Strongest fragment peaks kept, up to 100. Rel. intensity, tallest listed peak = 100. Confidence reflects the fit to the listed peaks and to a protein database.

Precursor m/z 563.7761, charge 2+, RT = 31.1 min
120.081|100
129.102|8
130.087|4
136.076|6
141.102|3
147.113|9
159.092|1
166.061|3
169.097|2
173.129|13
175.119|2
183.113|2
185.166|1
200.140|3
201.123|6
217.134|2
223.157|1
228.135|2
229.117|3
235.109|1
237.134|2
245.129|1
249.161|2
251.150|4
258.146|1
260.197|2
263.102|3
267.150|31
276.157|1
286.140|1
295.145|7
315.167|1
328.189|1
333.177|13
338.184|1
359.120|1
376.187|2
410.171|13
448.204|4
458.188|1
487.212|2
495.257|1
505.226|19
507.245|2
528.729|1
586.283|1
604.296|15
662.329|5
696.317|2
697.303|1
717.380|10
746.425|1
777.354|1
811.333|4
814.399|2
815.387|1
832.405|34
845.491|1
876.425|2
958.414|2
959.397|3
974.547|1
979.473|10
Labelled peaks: 147.11 = y1; 276.16 = y2; 333.18 = y3; 448.20 = y4; 505.23 = y5; 604.30 = y6; 717.38 = y7; 832.41 = y8; 979.47 = y9; 295.15 = b2; 410.17 = b3; 129.10 = y1-H2O; 130.09 = y1-NH3; 258.15 = y2-H2O; 315.17 = y3-H2O; 487.21 = y5-H2O; 586.28 = y6-H2O; 814.40 = y8-H2O; 815.39 = y8-NH3; 267.15 = a2; 201.12 = internal-DL-CO; 229.12 = internal-DL; 235.11 = internal-FD-CO; 263.10 = internal-FD; 328.19 = internal-DLV; 359.12 = internal-GDGE; 376.19 = internal-FDL; 120.08 = immonium F
Call: FFDLVGDGEK
ID confidence: near certain, 99%
Modifications: none
Chemical formula: C52H75N11O17
Error: +3.0 ppm
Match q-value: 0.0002
Observed mass: 1125.538 Da

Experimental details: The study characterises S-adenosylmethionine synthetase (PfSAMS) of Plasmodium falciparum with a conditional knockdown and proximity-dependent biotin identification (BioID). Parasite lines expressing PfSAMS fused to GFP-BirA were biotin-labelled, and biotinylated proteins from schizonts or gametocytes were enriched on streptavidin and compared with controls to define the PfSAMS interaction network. The sample: organism: Plasmodium falciparum; strain: NF54; extract: streptavidin pull-down of biotinylated proteins; method: nanoLC-MS/MS Orbitrap Exploris 480 DDA positive mode. The protease here was trypsin. Note that fragmentation was by HCD.